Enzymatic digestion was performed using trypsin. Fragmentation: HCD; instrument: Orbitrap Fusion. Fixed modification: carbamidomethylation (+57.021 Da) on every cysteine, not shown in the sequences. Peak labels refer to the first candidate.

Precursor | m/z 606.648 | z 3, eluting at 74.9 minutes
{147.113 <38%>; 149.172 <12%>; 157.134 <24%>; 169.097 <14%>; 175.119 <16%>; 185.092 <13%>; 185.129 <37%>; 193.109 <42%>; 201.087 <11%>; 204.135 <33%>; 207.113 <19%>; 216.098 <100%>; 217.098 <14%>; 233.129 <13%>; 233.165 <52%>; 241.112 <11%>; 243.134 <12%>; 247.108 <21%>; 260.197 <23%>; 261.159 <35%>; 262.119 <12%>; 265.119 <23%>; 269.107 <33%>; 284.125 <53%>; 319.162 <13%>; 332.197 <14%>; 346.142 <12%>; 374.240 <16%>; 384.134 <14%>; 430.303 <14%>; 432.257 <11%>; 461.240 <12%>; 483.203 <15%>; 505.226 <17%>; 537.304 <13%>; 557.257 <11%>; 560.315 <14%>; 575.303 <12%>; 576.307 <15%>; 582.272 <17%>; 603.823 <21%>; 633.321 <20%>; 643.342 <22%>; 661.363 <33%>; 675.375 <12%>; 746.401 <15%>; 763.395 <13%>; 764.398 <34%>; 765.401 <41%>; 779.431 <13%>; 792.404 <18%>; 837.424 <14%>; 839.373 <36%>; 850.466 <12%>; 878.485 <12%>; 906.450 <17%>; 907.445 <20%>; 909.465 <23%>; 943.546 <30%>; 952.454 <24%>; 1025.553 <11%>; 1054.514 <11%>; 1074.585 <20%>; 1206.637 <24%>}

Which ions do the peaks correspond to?
147.113  y1
204.135  y2
319.162  y3
505.226  y5
633.321  y6
746.401  y7
1206.637  y11
603.823  y11 2+
216.098  b2
909.465  b9
1054.514  b10-H2O
284.125  int. PAD
461.240  int. PSIY

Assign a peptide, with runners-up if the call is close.
#1 TNLPADPSIYIKGEN(+0.98)GK, probability 0.98

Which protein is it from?
Outer membrane autotransporter barrel domain protein (HMPREF0397_1639, D5REK4), residues 770 to 786.

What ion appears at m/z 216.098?
You are looking at b2 at m/z 216.098, which corresponds to the first 2 residues (TN), charge 1+.

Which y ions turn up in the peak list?
y1, y2, y3, y5, y6, y7 and y11.